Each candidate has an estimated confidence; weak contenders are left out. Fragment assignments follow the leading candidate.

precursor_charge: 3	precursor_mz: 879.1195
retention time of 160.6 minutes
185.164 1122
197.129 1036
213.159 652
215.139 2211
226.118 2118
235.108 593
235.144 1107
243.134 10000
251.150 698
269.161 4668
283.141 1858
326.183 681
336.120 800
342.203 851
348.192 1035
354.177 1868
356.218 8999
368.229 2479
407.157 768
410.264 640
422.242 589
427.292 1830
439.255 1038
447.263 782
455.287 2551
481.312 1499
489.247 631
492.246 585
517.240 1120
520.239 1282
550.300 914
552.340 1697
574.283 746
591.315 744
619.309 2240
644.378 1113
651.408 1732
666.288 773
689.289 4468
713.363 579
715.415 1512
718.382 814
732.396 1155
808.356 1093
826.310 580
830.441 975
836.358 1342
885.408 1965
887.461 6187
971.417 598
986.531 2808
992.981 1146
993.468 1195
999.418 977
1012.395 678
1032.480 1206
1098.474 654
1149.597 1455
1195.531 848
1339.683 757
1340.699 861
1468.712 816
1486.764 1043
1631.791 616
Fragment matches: 269.161: y2; 368.229: y3; 481.312: y4; 644.378: y5; 715.415: y6; 830.441: y7; 887.461: y8; 986.531: y9; 1149.597: y10; 1468.712: y13; 1631.791: y14; 992.981: y18²⁺; 243.134: b2; 356.218: b3; 455.287: b4; 552.340: b5; 651.408: b6; 1339.683: b13; 1486.764: b14; 251.150: y2-H2O; 215.139: a2; 427.292: a4; 185.164: int. LV-CO; 197.129: int. VP; 213.159: int. LV; 226.118: int. PQ; 235.108: int. AY; 283.141: int. PQG; 336.120: int. YGD; 342.203: int. ELV; 348.192: int. AYL; 354.177: int. PQGA; 407.157: int. AYGD; 422.242: int. PVPQ; 439.255: int. ELVP; 447.263: int. AYLV; 517.240: int. PQGAY; 550.300: int. PVPQGA
Candidate: LELVPVPQGAYGDFYVGDAYLVLH
Confidence: almost certain, 99%
Formula: C126H183N27O35; Calculated monoisotopic mass: 2634.3370 Da; Explained intensity: 72%; Backbone bonds with an ion: 17 of 23; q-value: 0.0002; Protein: Scinderin (Scin, Q60604); Residues: 27-50; Taxon: Mus musculus; Specificity: one end was not made by the enzyme

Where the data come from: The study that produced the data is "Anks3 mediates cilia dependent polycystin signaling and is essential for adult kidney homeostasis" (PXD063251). Sample species: Mus musculus. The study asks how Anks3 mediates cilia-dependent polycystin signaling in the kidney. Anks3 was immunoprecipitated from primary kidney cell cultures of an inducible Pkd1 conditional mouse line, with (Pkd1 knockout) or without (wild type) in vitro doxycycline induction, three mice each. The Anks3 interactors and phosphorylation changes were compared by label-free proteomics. Recorded for this sample: strain: Pkd1 flox/flox; Pax8rtTA; TetOCre; material: primary kidney cell culture; extract: anti-Anks3 immunoprecipitate, 75 kDa gel band. The protein sample was treated with trypsin for digestion. Mass spectrometer: Q Exactive Plus.